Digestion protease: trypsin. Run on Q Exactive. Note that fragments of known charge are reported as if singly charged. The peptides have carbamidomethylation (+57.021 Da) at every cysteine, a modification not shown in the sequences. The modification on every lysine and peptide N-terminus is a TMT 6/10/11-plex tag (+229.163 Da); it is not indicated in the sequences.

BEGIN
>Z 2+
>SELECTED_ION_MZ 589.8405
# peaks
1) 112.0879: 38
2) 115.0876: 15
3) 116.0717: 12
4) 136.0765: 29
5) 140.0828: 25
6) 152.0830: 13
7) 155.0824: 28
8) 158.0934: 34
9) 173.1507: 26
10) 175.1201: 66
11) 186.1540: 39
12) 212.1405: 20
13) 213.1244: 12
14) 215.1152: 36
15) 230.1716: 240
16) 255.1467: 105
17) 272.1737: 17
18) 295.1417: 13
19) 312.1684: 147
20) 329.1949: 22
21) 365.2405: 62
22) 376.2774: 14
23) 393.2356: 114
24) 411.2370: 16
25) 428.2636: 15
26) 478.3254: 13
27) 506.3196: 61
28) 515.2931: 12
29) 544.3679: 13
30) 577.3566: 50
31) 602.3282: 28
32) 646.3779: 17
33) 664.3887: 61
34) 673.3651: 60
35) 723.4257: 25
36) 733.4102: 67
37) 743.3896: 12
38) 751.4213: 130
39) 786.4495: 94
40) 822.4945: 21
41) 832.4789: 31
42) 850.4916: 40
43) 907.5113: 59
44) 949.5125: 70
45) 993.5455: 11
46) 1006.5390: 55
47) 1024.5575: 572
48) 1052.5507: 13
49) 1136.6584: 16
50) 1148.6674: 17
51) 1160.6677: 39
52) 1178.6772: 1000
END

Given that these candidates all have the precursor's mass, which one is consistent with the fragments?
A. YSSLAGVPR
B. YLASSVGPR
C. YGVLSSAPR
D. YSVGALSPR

The answer is B. Matched b and y ions per candidate: 7 for A, 15 for B, 5 for C and 5 for D.

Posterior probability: 99%
Ions assigned:
112.0879	imm(R-17)
136.0765	imm(Y)
158.0934	y1-17
175.1201	y1
230.1716	cleaved tag
255.1467	y2-17
272.1737	y2
312.1684	y3-17
329.1949	y3
365.2405	a1
393.2356	b1
411.2370	y4-17
428.2636	y4
478.3254	a2
506.3196	b2
515.2931	y5
577.3566	b3
602.3282	y6
646.3779	b4-18
664.3887	b4
673.3651	y7
723.4257	a5
733.4102	b5-18
751.4213	b5
786.4495	y8
822.4945	a6
832.4789	b6-18
850.4916	b6
907.5113	b7
1178.6772	p